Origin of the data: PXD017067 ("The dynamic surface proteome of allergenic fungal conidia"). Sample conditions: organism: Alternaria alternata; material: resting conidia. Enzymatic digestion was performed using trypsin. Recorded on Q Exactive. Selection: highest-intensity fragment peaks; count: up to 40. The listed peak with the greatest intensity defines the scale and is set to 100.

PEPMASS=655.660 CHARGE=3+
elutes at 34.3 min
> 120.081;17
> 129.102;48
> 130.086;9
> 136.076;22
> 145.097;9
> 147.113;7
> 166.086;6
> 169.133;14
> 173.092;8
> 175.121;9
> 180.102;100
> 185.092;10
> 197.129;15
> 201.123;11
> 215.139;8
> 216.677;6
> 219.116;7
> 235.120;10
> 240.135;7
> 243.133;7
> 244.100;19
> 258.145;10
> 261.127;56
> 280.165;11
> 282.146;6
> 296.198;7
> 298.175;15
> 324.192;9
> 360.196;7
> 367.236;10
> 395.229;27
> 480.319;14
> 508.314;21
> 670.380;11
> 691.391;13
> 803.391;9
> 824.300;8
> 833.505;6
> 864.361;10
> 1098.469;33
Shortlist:
#1 LM[+15.9949]VPPSLIPHSDEEEQK (fairly high)
Modifications: oxidation on M2
Elemental formula: C85H137N21O30S
Calculated monoisotopic mass: 1963.9561 Da
Matched intensity: 46%
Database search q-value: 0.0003
Measured neutral mass: 1963.958 Da
Peaks accounted for: [(129.102, "y(1)-H2O"), (130.086, "y(1)-NH3"), (147.113, "y(1)"), (197.129, "b(2)-CH4SO"), (258.145, "y(2)-NH3"), (261.127, "b(2)"), (280.165, "int PSL-H2O"), (282.146, "int PPS"), (296.198, "b(3)-CH4SO"), (298.175, "int PSL"), (360.196, "b(3)"), (395.229, "int PPSL"), (508.314, "int PPSLI"), (803.391, "y(14)++"), (864.361, "y(7)"), (1098.469, "y(9)")]